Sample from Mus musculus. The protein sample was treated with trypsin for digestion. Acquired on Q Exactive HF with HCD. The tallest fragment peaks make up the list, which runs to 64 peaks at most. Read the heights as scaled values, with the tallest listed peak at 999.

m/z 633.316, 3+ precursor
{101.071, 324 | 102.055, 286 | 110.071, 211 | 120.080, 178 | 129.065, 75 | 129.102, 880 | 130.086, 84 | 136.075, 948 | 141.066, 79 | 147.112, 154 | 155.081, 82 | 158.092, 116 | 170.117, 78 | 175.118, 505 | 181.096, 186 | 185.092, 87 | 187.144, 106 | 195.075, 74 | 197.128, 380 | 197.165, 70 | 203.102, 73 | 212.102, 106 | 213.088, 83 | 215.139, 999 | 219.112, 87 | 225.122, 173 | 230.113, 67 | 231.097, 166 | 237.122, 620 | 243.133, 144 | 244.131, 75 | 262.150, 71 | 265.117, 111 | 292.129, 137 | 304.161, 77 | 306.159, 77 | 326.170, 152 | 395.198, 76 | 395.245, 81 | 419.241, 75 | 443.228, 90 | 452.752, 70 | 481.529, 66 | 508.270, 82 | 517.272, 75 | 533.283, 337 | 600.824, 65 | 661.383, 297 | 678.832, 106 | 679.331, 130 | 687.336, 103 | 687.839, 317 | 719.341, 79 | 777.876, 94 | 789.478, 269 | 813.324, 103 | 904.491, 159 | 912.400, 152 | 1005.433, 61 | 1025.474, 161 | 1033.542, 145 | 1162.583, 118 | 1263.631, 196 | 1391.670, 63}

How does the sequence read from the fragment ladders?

Precursor neutral mass is 1896.926 Da (m/z 633.316, charge state 3+).

y ladder from the C-terminus, baseline water + proton = 19.018:
y1 175.118: +156.100 = R
y2 306.159: +131.041 = M
y3 419.241: +113.082 = L/I
y4 533.283: +114.042 = N
y5 661.383: +128.100 = K
y6 789.478: +128.095 = K
y7 904.491: +115.013 = D
y8 1033.542: +129.051 = E
y9 1162.583: +129.041 = E
y10 1263.631: +101.048 = T
Whole peptide (MH+) minus the last y ion: 634.30 = unidentified residues

Sequence with mass gaps: {634.30}TEEDKKNLMR. L stands for leucine or isoleucine, which have the same mass.

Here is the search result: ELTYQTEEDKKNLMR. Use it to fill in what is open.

ELTYQ weighs 634.296, for the gap of 634.30.
Whole peptide: calculated 1896.925 Da, measured 1896.926.

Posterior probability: 99%
Marked peaks: 101.071 is Imm-Q | 102.055 is a1 | 136.075 is Imm-Y | 158.092 is y1-NH3 | 175.118 is y1 | 203.102 is internal TE-CO | 212.102 is internal QT-H2O | 213.088 is internal TE-H2O | 215.139 is a2 | 225.122 is b2-H2O | 230.113 is internal QT | 231.097 is internal TE | 237.122 is internal TY-CO | 243.133 is b2 | 265.117 is internal TY | 292.129 is internal YQ | 306.159 is y2 | 326.170 is b3-H2O | 395.245 is y6++ | 419.241 is y3 | 452.752 is y7++ | 508.270 is y8-H2O++ | 517.272 is y8++ | 533.283 is y4 | 661.383 is y5 | 687.336 is y11-H2O++ | 687.839 is y11-NH3++ | 777.876 is y12++ | 789.478 is y6 | 904.491 is y7 | 1033.542 is y8 | 1162.583 is y9 | 1263.631 is y10 | 1391.670 is y11